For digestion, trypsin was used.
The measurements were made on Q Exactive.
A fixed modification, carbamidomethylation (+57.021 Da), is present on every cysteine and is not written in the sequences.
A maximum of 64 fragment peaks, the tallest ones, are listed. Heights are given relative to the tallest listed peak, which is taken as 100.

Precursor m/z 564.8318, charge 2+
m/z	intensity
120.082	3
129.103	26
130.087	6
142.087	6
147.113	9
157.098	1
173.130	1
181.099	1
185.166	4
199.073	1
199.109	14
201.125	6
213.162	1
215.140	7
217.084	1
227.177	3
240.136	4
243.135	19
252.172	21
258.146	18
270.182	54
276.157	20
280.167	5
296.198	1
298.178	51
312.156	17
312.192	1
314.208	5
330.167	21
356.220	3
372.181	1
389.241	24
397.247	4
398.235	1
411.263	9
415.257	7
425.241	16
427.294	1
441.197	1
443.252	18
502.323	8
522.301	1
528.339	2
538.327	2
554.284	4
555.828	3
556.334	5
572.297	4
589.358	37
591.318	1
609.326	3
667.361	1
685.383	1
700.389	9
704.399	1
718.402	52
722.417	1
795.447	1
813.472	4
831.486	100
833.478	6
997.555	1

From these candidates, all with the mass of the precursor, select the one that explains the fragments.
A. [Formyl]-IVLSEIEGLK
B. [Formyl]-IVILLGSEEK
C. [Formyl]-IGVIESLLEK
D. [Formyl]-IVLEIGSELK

[Formyl]-IGVIESLLEK, labeled C. Matching the b and y ions to the spectrum gives 2 for A, 3 for B, 11 for C and 3 for D.

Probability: 85%
Assignments:
  129.103 y1-H2O
  130.087 y1-NH3
  142.087 b1
  147.113 y1
  157.098 int(GV)
  173.130 int(SL-CO)
  181.099 b2-H2O
  185.166 int(VI-CO)
  199.073 int(ES-H2O)
  199.109 b2
  201.125 int(SL)
  213.162 int(VI)
  215.140 int(IE-CO)
  217.084 int(ES)
  227.177 int(LL)
  243.135 int(IE)
  258.146 y2-H2O
  270.182 a3
  276.157 y2
  280.167 b3-H2O
  296.198 int(SLL-H2O)
  298.178 b3
  312.156 int(IES-H2O)
  314.208 int(SLL)
  330.167 int(IES)
  356.220 int(LLE)
  389.241 y3
  411.263 b4
  443.252 int(IESL)
  502.323 y4
  555.828 parent-H2O++
  589.358 y5
  609.326 b6-H2O
  700.389 y6-H2O
  718.402 y6
  722.417 b7-H2O
  813.472 y7-H2O
  831.486 y7